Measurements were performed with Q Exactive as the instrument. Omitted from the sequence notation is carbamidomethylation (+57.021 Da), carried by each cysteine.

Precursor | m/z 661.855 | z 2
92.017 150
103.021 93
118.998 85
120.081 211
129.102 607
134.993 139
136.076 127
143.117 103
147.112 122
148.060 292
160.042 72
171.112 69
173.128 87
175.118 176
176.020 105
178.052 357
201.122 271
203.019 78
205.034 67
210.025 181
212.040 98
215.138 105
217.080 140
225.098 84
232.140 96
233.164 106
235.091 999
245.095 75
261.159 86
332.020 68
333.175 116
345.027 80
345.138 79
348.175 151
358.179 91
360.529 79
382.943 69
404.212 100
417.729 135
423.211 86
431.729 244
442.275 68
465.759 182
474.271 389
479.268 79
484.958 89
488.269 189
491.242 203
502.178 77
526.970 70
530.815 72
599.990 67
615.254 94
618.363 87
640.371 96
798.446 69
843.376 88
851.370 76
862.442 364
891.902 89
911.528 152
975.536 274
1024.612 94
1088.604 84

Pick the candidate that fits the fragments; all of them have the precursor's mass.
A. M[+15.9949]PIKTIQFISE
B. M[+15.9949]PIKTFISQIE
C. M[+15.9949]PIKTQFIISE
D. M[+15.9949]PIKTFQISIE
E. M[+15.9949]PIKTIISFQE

Select C (M[+15.9949]PIKTQFIISE). Ion matches (b and y): 8 for A, 3 for B, 10 for C, 8 for D and 3 for E.

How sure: secure
What each peak is:
mz,ion
235.09,y2
862.44,b7
148.06,y1
975.54,b8
431.73,b7++
120.08,F immonium
488.27,b8++
911.53,b8-CH4SO
348.18,y3
217.08,y2-H2O
1024.61,b9-CH4SO
358.18,b3
423.21,b7-NH3++
1088.60,b9
479.27,b8-H2O++
245.10,b2
798.45,b7-CH4SO